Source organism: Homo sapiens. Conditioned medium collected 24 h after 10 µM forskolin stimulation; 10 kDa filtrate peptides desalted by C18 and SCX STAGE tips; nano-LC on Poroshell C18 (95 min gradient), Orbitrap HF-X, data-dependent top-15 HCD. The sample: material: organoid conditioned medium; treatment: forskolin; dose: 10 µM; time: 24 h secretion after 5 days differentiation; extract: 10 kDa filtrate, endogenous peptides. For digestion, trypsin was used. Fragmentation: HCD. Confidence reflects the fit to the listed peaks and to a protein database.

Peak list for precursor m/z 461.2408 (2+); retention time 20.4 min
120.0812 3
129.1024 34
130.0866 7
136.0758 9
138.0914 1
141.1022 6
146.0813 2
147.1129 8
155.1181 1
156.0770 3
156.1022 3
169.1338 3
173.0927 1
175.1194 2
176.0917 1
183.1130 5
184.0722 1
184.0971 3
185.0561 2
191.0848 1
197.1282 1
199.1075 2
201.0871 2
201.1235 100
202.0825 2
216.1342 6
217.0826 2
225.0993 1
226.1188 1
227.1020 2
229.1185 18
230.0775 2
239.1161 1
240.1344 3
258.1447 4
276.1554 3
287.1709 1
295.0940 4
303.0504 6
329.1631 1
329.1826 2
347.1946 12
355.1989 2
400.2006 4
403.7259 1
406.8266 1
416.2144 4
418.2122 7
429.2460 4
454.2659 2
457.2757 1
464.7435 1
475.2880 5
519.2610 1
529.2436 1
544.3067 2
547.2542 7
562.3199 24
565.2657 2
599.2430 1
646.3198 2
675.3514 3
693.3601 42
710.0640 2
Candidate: DLMSKAEK, probability 99%
PTMs: none
Precursor mass error: +3.6 ppm
Explained intensity: 74%
Annotation: 201.1235 -> a2; 693.3601 -> y6; 129.1024 -> y1-H2O; 562.3199 -> y5; 229.1185 -> b2; 347.1946 -> y3; 147.1129 -> y1; 130.0866 -> y1-NH3; 418.2122 -> MSKA internal; 216.1342 -> SK internal; 475.2880 -> y4; 258.1447 -> y2-H2O; 416.2144 -> SKAE internal; 276.1554 -> y2; 675.3514 -> y6-H2O; 201.0871 -> AE internal; 646.3198 -> b6; 329.1826 -> y3-H2O; 544.3067 -> y5-H2O; 173.0927 -> AE-CO internal; 403.7259 -> y7^2+; 457.2757 -> y4-H2O; 287.1709 -> SKA internal